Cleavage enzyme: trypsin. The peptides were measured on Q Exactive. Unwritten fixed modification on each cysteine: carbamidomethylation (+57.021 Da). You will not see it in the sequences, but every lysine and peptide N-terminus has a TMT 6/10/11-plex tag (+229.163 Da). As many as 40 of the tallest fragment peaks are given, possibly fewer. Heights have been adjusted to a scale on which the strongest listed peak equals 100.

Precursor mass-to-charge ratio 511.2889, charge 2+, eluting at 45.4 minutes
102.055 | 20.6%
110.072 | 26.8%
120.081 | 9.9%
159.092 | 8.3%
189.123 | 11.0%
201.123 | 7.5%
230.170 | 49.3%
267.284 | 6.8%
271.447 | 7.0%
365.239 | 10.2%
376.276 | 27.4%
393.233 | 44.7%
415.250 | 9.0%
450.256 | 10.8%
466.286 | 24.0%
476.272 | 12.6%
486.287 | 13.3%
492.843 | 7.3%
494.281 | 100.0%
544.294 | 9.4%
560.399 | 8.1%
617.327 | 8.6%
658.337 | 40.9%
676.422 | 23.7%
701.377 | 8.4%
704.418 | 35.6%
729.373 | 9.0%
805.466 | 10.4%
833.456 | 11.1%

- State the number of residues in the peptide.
  Peptide length = 7 residues.

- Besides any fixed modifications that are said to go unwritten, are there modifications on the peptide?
  Negative.

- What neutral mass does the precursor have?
  First m/z − 1.00728, then × 2: 1020.563 Da.

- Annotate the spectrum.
  - 102.055: imm E
- 189.123: y2
- 230.170: intact tag
- 365.239: a1
- 393.233: b1
- 466.286: a2
- 476.272: b2-H2O
- 494.281: b2
- 676.422: a4
- 704.418: b4
- 805.466: a5
- 833.456: b5

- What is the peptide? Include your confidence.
  YTPLEVA
ID confidence: highly likely, 95%

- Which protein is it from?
  Fructose-bisphosphate aldolase B (aldob, Q8JH71), residues 244 to 250.

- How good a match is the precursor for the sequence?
  The m/z calculates to 511.2920, so the error is -6.1 ppm.

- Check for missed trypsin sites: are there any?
  Zero missed sites.